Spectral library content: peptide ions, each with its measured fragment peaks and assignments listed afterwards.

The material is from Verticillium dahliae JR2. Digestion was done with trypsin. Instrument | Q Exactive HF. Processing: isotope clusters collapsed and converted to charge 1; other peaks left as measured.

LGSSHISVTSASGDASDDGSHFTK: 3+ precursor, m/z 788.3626
171.0762/6
240.1342/4 [b3-H2O]
242.1143/4
244.0926/4 [int(GDA)]
248.1606/12 [y2]
260.0881/20 [int(SGD)]
285.1351/4 [int(HF)]
331.1246/13 [int(ASGD)]
338.6752/4 [y6^2]
343.2090/9
395.2308/16 [y3]
400.1445/4
418.1558/6
453.7006/4 [y8^2]
458.2401/3
464.2231/5 [b5-H2O]
482.2362/22 [b5]
532.2878/12 [y4]
567.3264/9 [a6]
595.3208/33 [b6]
618.7598/8 [y12^2]
650.3192/9 [b14^2]
653.2692/4 [y13-H2O^2]
664.3358/6 [b7-H2O]
668.3339/4
676.3398/35 [y6]
682.3516/11 [b7]
746.2712/5
751.3771/6
763.4110/20 [b8-H2O]
769.3878/6
781.4213/27 [b8]
791.3660/30 [y7]
817.3145/3
828.3709/4
852.4572/43
864.4572/15 [b9-H2O]
882.4690/20 [b9]
906.3969/39 [y8]
907.4797/10
916.4477/9
933.4755/25
951.4886/32 [b10-H2O]
969.4985/14 [b10]
976.4211/3
993.4265/100 [y9]
1004.5160/7
1022.5220/27 [b11-H2O]
1040.5454/12 [b11]
1041.5238/6
1064.4602/49 [y10]
1127.5673/9 [b12]
1179.4929/25 [y11]
1218.4795/4
1236.5133/37 [y12]
1299.6075/10 [b14]
1305.5155/4
1323.5406/32 [y13]
1394.5481/4
1470.7856/4
1576.7645/9
1949.8125/7
1996.9940/6
2151.0994/9
Confidence: 99%